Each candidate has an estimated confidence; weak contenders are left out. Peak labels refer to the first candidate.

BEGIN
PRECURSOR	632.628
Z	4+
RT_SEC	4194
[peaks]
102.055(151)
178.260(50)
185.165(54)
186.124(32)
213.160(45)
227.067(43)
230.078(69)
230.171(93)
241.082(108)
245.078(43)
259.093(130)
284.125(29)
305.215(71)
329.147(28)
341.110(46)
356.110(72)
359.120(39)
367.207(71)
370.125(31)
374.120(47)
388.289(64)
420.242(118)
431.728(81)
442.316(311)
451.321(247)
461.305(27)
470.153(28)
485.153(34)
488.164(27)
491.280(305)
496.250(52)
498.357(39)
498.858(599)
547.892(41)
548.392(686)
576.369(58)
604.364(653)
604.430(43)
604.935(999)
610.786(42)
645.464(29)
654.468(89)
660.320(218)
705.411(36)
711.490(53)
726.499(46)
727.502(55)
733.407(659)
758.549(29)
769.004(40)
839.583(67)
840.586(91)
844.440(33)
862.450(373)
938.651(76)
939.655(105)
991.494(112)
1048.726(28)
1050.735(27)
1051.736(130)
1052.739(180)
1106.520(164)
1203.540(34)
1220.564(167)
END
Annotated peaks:
mz,ion
451.321,y1 +K[TMTpro]
442.316,y2++ +K[TMTpro]
498.858,y3++ +L
548.392,y4++ +V
604.935,y5++ +L
654.468,y6++ +V
711.490,y7++ +N
769.004,y8++ +D
420.242,b1 +[TMTpro]-D
491.280,b2 +A
604.364,b3 +L
733.407,b4 +E
862.450,b5 +E
991.494,b6 +E
1106.520,b7 +D
1220.564,b8 +N
844.440,b5-H2O
1203.540,b8-NH3
576.369,a3
705.411,a4
185.165,VL-CO internal
213.160,VL internal
227.067,ED-H2O internal
230.078,DN internal
241.082,EE-H2O internal
245.078,ED internal
259.093,EE internal
329.147,DNV internal
341.110,EDN-H2O internal
356.110,EED-H2O internal
359.120,EDN internal
374.120,EED internal
488.164,EEDN internal
645.464,VLK[TMTpro] internal
758.549,LVLK[TMTpro] internal
102.055,imm E
305.215,intact tag
Call: [TMTpro]-DALEEEDNVLVLK[TMTpro]K[TMTpro]
Chance of being right: 0.99
Other candidates: none
Elemental formula: C94[13C]21H194N20[15N]6O35
Protein's organism: Mus musculus
Observed mass: 2526.483 Da
Order taken from the database: none

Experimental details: Sample from Mus musculus. Sample details: material: heart. The proteins were cleaved with trypsin. The mass spectrometer used was Orbitrap Fusion Lumos, with HCD as the fragmentation method.